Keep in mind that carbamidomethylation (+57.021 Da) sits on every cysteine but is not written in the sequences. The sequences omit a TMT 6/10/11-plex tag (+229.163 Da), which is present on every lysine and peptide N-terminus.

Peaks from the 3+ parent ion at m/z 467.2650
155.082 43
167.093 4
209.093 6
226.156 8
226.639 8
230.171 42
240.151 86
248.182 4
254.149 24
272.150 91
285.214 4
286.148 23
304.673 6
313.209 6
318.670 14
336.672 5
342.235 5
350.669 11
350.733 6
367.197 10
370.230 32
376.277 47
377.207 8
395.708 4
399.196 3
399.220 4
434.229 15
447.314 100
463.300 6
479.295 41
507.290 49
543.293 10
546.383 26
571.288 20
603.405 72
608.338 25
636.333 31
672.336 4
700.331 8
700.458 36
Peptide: M(ox)GHEPGVAK
How sure: 99%
PTMs: oxidation on M1
Elemental formula: C55[13C]8H104N14[15N]2O17S
Precursor mass error: +2.6 ppm
Matched intensity: 64%
Bond coverage: 8 of 8
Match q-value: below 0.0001
Protein match: Claudin-11 (Cldn11, Q60771)
Position in protein: 108-116
Taxon: Mus musculus
Observed mass: 1398.773 Da
Residues whose order the peaks leave open: none
Assignments:
mz,ion
376.277,y1
447.314,y2
546.383,y3
603.405,y4
700.458,y5
350.733,y5^2
377.207,b1
434.229,b2
571.288,b3
286.148,b3^2
700.331,b4
350.669,b4^2
399.196,b5^2
370.230,b2-CH4SO
507.290,b3-CH4SO
636.333,b4-CH4SO
543.293,a3
672.336,a4
155.082,internal PG
254.149,internal PGV
230.171,tag ion

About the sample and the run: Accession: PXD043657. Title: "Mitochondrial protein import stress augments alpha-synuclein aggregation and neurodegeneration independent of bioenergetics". Biological source: Mus musculus. Experimental condition: material: spinal cord, Triton X-100 insoluble fraction; extract: 0.5% Triton X-100 insoluble fraction. Enzyme used for proteolysis: trypsin. Which instrument? Orbitrap Fusion Lumos.